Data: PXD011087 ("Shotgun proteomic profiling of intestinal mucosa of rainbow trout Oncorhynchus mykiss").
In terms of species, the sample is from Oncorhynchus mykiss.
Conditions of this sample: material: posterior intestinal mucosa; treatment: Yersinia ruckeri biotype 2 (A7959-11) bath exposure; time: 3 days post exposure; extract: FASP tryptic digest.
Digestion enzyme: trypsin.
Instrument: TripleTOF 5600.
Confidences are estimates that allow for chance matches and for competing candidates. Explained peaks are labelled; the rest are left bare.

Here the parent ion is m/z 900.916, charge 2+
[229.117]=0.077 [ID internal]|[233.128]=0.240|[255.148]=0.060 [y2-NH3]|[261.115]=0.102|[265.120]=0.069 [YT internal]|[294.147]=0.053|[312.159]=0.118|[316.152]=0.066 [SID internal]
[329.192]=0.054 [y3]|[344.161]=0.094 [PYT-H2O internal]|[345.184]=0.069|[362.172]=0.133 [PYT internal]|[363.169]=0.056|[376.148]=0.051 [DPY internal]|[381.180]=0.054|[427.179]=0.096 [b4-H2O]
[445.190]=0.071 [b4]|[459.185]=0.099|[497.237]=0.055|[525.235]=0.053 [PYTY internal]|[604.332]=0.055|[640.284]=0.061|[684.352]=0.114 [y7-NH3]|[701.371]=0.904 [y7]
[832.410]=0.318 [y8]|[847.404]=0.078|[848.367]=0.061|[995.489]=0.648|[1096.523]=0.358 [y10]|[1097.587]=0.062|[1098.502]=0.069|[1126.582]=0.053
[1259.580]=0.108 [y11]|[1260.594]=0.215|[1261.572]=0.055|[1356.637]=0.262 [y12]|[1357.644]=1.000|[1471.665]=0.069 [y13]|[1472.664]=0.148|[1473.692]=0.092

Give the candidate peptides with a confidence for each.
ESIDPYTYMPFGAGPR (prob. 0.99)